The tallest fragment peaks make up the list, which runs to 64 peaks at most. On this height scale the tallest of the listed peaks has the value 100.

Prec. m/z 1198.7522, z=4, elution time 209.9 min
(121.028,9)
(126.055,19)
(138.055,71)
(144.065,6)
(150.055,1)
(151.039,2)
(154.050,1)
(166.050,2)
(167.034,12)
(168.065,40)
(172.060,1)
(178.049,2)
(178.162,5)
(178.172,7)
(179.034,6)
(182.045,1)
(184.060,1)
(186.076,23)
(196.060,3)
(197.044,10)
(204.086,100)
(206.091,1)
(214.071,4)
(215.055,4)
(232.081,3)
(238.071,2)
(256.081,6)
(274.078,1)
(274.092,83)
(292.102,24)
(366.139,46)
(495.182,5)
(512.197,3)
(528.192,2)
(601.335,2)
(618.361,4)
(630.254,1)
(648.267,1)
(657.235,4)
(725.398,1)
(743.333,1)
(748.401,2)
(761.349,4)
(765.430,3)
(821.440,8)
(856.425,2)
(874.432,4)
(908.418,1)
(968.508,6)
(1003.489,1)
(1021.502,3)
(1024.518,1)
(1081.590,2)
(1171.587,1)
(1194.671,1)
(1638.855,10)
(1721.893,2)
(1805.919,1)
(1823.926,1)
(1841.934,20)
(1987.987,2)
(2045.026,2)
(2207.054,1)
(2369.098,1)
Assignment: MTQESALIFPFLNK with an N-glycan of about 3153 Da, composition not settled, fairly confident
Neutral mass: 4790.980 Da
Peak labels: 618.361 (y(5)), 765.430 (y(6)), 648.267 (b(6)), 761.349 (b(7)), 874.432 (b(8)), 1021.502 (b(9)), 601.335 (y(5)-NH3), 748.401 (y(6)-NH3), 630.254 (b(6)-H2O), 743.333 (b(7)-H2O), 856.425 (b(8)-H2O), 1003.489 (b(9)-H2O), 138.055 (ox HexNAc fragment), 144.065 (ox HexNAc fragment), 168.065 (ox HexNAc-2H2O), 186.076 (ox HexNAc-H2O), 204.086 (ox HexNAc), 274.092 (ox NeuAc-H2O), 292.102 (ox NeuAc), 366.139 (ox HexHexNAc), 512.197 (ox HexHexNAcFuc), 528.192 (ox Hex2HexNAc), 657.235 (ox HexHexNAcNeuAc), 1638.855 (Y0), 1841.934 (Y1), 1987.987 (Y1+Fuc), 2045.026 (Y2), 2207.054 (Y3)

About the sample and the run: Recorded for this sample: organism: Mus musculus; material: brain; treatment: untreated; extract: C18 desalting, MAX then HILIC glycopeptide enrichment. The protease used was trypsin. Instrument: Orbitrap Fusion Lumos, HCD.